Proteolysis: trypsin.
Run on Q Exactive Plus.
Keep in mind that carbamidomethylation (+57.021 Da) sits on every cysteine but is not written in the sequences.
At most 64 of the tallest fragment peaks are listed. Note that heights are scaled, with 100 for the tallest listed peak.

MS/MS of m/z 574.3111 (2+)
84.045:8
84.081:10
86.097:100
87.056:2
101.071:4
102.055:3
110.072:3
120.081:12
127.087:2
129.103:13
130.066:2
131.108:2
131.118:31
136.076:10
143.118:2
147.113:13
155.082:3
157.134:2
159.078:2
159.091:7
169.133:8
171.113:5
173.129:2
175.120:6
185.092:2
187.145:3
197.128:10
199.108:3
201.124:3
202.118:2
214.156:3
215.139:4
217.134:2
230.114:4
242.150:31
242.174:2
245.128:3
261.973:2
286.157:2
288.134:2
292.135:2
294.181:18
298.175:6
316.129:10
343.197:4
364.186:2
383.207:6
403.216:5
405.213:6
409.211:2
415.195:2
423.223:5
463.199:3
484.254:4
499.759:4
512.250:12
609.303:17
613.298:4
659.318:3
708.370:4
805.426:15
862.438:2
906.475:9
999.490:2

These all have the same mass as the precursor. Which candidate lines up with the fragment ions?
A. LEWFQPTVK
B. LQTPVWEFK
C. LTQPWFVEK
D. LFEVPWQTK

Option B. The b and y ions that match come to 1 for A, 10 for B, 6 for C and 1 for D.

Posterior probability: 99%
Peak labels: y1 = 147.113, y2 = 294.181, y3 = 423.223, y4 = 609.303, y5 = 708.370, y6 = 805.426, y6(2+) = 403.216, y7 = 906.475, b2 = 242.150, b3 = 343.197, y1-H2O = 129.103, y3-H2O = 405.213, a2 = 214.156, PV-CO internal = 169.133, TP-CO internal = 171.113, PV internal = 197.128, TP internal = 199.108, QT-CO internal = 202.118, QT internal = 230.114, VW internal = 286.157, WE-CO internal = 288.134, TPV internal = 298.175, WE internal = 316.129, PVW internal = 383.207, VWE internal = 415.195, WEF internal = 463.199, TPVW internal = 484.254, PVWE internal = 512.250, PVWEF internal = 659.318, Imm-E-H2O = 84.045, Imm-K-NH3 = 84.081, Imm-L/I = 86.097, Imm-Q = 101.071, Imm-E = 102.055, Imm-F = 120.081, Imm-W = 159.091